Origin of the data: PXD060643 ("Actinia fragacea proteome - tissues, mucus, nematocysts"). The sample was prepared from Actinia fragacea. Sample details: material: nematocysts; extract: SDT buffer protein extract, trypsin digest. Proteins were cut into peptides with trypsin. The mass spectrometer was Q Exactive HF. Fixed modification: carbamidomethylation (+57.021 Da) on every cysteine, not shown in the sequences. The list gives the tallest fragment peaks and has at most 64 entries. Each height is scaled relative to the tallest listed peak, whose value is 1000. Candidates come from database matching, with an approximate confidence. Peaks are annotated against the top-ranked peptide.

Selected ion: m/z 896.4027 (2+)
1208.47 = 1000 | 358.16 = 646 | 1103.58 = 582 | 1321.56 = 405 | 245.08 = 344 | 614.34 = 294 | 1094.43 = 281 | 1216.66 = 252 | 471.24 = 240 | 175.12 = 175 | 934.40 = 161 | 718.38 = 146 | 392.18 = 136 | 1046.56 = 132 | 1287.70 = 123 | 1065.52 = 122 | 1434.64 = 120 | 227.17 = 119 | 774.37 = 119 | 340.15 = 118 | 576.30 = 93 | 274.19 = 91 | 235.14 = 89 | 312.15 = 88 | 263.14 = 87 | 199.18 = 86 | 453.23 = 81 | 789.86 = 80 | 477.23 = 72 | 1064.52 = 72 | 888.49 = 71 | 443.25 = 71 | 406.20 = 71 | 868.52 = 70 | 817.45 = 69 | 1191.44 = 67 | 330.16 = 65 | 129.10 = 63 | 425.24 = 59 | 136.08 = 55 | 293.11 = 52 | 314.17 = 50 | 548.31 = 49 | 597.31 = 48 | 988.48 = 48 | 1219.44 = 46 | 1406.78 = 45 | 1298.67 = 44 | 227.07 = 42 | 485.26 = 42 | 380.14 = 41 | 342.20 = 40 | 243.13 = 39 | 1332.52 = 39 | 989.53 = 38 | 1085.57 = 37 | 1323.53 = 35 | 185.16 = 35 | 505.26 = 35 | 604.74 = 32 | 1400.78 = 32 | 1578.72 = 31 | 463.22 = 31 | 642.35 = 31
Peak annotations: y1 175.12; y2 274.19; y5 614.34; y6 774.37; y7 934.40; y8 1094.43; y9 1208.47; y9++ 604.74; y10 1321.56; y11 1434.64; b2 245.08; b3 358.16; b4 471.24; y5-NH3 597.31; y9-NH3 1191.44; b2-H2O 227.07; b3-H2O 340.15; b4-H2O 453.23; a3 330.16; a4 443.25; int. IL-CO 199.18; int. IL 227.17; int. DIL 342.20
First choice: EDILINCCCPGWVR [99%]
Formula: C75H118N22O23S3; Calculated mass: 1790.7902 Da; Error: +0.3 ppm; Cleavages seen: 10 of 13; Protein match: carbonyl reductase (NADPH) (LOC116298141, A0A6P8I3G2); Protein positions: 215-228
Likely also present: VYELAIGGTAVGTGLNTR, 2+, precursor 896.48. Ions: b2 263.14; b3 392.18; b4 505.26; b5 576.30; y7 718.38; y8 817.45; y9 888.49; y10 989.53; y11 1046.56; y12 1103.58; y13 1216.66; y14 1287.70; y15 1400.78